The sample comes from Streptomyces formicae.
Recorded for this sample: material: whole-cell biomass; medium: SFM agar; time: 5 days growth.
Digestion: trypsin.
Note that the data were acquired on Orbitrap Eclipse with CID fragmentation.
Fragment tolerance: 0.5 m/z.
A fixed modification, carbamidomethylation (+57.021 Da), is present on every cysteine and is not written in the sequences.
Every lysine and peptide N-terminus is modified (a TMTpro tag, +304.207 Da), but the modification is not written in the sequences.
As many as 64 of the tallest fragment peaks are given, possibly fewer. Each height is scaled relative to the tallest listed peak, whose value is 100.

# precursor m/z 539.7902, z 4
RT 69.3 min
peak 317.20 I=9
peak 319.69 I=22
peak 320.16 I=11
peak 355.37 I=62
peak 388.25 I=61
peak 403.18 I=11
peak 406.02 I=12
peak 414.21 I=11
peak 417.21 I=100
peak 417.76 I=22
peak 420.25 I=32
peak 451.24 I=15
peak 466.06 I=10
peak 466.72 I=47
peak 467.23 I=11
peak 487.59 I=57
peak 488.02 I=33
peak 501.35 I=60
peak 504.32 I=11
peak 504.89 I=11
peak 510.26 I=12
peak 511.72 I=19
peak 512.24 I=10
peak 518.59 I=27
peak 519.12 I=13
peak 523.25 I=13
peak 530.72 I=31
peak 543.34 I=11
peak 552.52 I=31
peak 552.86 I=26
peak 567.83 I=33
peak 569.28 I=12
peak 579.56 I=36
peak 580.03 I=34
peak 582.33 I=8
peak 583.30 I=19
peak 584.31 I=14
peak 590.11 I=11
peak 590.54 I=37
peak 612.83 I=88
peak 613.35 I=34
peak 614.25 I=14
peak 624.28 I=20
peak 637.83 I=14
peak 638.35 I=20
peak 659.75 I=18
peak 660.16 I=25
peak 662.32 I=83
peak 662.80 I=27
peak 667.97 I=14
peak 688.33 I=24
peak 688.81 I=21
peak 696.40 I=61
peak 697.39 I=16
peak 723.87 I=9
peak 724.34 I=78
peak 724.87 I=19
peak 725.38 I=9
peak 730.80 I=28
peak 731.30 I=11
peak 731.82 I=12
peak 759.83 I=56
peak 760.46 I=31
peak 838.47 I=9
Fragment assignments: 417.21 b4^2, 612.83 y12^2, 662.32 y13^2, 724.34 b10^2, 696.40 b3, 388.25 y4, 501.35 y5, 759.83 b11^2, 590.54 b13^3, 580.03 y16^3, 567.83 b7^2, 730.80 y14^2, 660.16 b9^2, 638.35 y6, 624.28 b8^2, 583.30 b2, 511.72 y10^2, 697.39 b3 M+1, 569.28 y11^2, 838.47 y8, 317.20 y3
Rank 1: DYIHVSDLAEAHLAAAR (secure, 99%)
Modified residues: only the fixed ones; Molecular formula: C89[13C]7H151N25[15N]2O29; Mass error: -1.4 ppm; Explained intensity: 50%; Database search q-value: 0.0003; Residues whose order the peaks leave open: A15-R17